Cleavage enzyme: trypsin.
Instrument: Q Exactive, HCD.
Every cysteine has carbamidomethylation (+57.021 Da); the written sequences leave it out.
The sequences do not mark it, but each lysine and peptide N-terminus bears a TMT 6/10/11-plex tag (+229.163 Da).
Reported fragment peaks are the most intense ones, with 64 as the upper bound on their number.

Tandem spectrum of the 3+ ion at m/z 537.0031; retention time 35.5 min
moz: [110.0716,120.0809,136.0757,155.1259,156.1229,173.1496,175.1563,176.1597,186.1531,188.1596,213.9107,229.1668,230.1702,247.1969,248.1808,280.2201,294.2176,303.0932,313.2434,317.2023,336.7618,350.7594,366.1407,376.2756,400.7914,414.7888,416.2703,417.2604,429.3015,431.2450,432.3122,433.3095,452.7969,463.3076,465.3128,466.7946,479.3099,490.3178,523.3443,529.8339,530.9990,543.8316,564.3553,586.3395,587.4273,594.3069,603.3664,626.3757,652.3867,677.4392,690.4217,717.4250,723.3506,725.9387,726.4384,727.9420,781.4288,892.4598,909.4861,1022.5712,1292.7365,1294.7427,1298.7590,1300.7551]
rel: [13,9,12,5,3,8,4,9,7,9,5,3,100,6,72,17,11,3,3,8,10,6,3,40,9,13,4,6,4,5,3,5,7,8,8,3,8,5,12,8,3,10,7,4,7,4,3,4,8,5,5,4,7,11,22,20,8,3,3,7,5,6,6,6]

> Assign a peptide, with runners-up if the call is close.
KLQEEFK
Match probability: 99%

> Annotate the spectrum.
120.0809	imm(F)
230.1702	intact tag
294.2176	b1(2+)
350.7594	b2(2+)
376.2756	y1
414.7888	b3(2+)
479.3099	b4(2+)
523.3443	y2
530.9990	precursor-18(3+)
543.8316	b5(2+)
587.4273	b1
652.3867	y3
781.4288	y4
892.4598	y5-17
909.4861	y5
1022.5712	y6

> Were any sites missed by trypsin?
1 in total, after K1.

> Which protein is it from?
Nuclear segregation protein (PF3D7_0617200, C6KT13), residues 305 to 311.